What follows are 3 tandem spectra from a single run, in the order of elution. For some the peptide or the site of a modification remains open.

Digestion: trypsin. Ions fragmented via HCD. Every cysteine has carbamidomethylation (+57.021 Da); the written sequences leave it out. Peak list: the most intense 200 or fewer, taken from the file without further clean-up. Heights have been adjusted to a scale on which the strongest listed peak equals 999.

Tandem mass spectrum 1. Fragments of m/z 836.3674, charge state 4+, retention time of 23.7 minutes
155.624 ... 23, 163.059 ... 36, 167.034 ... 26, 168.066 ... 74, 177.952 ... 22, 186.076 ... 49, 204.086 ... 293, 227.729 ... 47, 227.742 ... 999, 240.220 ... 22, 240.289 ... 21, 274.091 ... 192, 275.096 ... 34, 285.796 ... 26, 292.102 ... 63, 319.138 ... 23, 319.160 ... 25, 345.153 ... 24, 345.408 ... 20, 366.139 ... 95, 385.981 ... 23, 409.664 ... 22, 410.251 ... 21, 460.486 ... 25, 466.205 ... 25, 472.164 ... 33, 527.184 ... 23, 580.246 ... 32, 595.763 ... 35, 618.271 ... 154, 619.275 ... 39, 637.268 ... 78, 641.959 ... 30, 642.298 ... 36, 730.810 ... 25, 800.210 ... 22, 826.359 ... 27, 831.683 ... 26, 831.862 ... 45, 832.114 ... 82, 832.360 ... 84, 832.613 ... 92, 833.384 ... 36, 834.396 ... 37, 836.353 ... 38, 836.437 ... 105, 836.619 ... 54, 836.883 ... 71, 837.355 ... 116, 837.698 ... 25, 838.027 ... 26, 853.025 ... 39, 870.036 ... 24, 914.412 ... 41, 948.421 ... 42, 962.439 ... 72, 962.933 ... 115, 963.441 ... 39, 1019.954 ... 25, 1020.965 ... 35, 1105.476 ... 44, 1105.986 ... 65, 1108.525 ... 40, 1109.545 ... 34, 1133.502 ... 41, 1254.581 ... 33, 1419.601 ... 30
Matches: {"HAEQNGPVDGQGDNPGTQAAEHGADTAVPSDGDK": "strong, 90%"}
Intensity explained: 31% | Neutral mass: 3341.440 Da
Ion assignments: b6^2+ at 319.138, y3 at 319.160, b4 at 466.205, internal PSDGD at 472.164, b5 at 580.246, b12^2+ at 595.763, y6 at 618.271, y6 M+1 at 619.275, b6 at 637.268, y20^3+ at 641.959, y20^3+ M+1 at 642.298, y17-17^2+ at 826.359, precursor-18^4+ at 831.862, precursor-17^4+ at 832.114, precursor-17^4+ M+1 at 832.360, precursor-17^4+ M+2 at 832.613, b8 at 833.384, b9 at 948.421, y20^2+ at 962.439, y20^2+ M+1 at 962.933, y20^2+ M+2 at 963.441, y23^2+ at 1105.476, b22^2+ at 1105.986, b11 at 1133.502, b14 at 1419.601

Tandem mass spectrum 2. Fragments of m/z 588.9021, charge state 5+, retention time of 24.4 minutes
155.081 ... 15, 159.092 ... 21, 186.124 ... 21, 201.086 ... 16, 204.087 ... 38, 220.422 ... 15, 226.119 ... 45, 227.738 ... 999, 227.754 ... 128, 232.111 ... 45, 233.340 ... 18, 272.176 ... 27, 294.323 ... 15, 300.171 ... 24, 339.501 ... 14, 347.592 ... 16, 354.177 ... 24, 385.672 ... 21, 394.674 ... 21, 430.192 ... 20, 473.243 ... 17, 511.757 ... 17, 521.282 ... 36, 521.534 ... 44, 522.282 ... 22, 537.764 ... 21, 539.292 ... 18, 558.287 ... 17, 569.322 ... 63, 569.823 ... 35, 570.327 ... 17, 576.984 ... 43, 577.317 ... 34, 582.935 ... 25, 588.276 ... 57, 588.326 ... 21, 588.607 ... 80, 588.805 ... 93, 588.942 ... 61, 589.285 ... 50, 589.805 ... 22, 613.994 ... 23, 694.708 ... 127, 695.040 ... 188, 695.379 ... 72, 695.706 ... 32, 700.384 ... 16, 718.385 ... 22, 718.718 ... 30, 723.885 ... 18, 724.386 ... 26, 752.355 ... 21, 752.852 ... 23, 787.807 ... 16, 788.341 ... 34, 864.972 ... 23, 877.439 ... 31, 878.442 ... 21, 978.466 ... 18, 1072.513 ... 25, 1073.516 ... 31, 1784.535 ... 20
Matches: {"QELDSSQAPQQPGKPPDPGRPTQPGLSK": "weak, 60%"}
Neutral mass: 2939.474 Da
Ion assignments: y11^2+ at 569.322, y11^2+ M+1 at 569.823, y11^2+ M+2 at 570.327, y17^3+ at 576.984, y17^3+ M+1 at 577.317, y20^3+ at 694.708, y20^3+ M+1 at 695.040, y20^3+ M+2 at 695.379, y21^3+ at 718.385, y21^3+ M+1 at 718.718, y14^2+ at 723.885, y14^2+ M+1 at 724.386, b7 at 788.341, y17^2+ at 864.972

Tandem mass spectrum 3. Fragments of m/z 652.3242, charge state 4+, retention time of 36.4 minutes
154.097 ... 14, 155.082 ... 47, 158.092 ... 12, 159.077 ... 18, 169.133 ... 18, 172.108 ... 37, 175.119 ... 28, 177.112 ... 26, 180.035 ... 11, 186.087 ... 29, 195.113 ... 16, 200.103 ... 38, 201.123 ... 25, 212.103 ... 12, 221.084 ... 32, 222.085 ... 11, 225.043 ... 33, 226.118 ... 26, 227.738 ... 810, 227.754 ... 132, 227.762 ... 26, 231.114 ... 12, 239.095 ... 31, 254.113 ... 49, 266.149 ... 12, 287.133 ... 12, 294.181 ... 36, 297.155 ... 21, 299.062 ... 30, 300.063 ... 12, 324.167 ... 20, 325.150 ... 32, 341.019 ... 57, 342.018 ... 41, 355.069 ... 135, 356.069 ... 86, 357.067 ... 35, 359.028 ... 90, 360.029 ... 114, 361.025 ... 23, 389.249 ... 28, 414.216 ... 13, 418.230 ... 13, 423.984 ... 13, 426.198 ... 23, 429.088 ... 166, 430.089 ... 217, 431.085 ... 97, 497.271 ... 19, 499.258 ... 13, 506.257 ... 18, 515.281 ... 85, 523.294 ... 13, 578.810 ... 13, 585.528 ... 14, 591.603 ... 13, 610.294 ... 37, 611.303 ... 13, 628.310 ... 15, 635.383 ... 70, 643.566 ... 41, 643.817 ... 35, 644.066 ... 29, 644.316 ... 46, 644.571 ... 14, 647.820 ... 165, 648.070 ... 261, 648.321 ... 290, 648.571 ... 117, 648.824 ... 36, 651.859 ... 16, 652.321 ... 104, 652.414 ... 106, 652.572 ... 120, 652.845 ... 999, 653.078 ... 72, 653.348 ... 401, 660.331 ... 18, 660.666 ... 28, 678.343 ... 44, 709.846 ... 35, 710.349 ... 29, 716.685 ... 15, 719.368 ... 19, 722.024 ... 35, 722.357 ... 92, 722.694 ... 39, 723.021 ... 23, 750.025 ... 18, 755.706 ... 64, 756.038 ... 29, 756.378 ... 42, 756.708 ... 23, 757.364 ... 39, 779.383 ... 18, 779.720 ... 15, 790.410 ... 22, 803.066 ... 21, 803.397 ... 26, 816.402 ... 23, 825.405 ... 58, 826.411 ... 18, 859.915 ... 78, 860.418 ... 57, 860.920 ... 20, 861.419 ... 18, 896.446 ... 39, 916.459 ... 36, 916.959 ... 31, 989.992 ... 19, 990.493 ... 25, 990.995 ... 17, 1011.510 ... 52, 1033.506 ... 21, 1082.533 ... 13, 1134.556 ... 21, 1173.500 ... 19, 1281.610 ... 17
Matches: {"QAAATGQFLSNVHFTHAFSSDLTR": "very strong, 99%"}
Intensity explained: 33% | Neutral mass: 2605.268 Da
Ion assignments: y1-17 at 158.092, a2 at 172.108, y1 at 175.119, b2 at 200.103, b3-17 at 254.113, internal TGQ at 287.133, b4-18 at 324.167, b4-17 at 325.150, y3 at 389.249, b5-17 at 426.198, b7-18 at 610.294, b7-18 M+1 at 611.303, b7 at 628.310, precursor-18^4+ at 647.820, precursor-17^4+ at 648.070, precursor-17^4+ M+1 at 648.321, precursor-17^4+ M+2 at 648.571, precursor-17^4+ M+3 at 648.824, precursor^4+ at 652.321, precursor^4+ M+1 at 652.572, y17^3+ at 660.331, y17^3+ M+1 at 660.666, y6 at 678.343, y12^2+ at 709.846, y12^2+ M+1 at 710.349, y19^3+ at 722.024, y20^3+ at 755.706, y20^3+ M+1 at 756.038, y20^3+ M+2 at 756.378, y20^3+ M+3 at 756.708, b8-18 at 757.364, y21^3+ at 779.383, y21^3+ M+1 at 779.720, y22^3+ at 803.066, y22^3+ M+1 at 803.397, y14^2+ at 816.402, y7 at 825.405, y7 M+1 at 826.411, y15^2+ at 859.915, y15^2+ M+1 at 860.418, y15^2+ M+2 at 860.920, y15^2+ M+3 at 861.419, y8 at 896.446, y16^2+ at 916.459, y16^2+ M+1 at 916.959, y17^2+ at 989.992, y17^2+ M+1 at 990.493, y17^2+ M+2 at 990.995, y9 at 1033.506, y19^2+ at 1082.533, y10 at 1134.556, y11 at 1281.610